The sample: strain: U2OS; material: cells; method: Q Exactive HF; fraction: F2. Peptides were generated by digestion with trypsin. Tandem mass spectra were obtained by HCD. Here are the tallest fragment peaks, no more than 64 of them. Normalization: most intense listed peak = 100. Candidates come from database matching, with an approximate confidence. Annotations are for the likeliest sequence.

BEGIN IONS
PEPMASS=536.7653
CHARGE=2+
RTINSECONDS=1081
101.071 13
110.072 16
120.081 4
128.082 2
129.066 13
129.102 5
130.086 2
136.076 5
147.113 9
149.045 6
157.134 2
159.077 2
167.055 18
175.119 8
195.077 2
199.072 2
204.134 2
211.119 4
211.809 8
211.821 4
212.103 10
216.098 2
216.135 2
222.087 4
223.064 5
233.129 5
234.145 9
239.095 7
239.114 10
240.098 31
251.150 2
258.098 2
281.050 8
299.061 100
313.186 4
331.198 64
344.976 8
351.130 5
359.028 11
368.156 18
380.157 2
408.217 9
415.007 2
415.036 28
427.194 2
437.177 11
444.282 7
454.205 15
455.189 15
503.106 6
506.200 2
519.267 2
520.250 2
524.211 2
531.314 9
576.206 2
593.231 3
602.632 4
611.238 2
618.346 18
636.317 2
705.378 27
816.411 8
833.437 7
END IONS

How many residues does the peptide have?
A total of 10 residues.

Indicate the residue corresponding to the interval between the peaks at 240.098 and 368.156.
The spacing of 128.058 matches glutamine (Q), whose residue mass is 128.059.

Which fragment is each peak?
101.071 is immonium Q, 129.102 is y1-H2O+, 130.086 is y1-NH3+, 147.113 is y1+, 212.103 is a2+, 216.098 is int(QS), 216.135 is y2-H2O+, 222.087 is b2-H2O+, 234.145 is y2+, 240.098 is b2+, 313.186 is y3-H2O+, 331.198 is y3+, 351.130 is b3-NH3+, 368.156 is b3+, 408.217 is y8-H2O++, 427.194 is a4+, 437.177 is b4-H2O+, 444.282 is y4+, 455.189 is b4+, 524.211 is b5-H2O+, 531.314 is y5+, 611.238 is b6-H2O+, 618.346 is y6+, 705.378 is y7+, 816.411 is y8-NH3+, 833.437 is y8+

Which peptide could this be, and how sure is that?
[Gln->pyro-Glu]-QQQSSSLPSK (near certain)

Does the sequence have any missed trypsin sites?
No site was missed.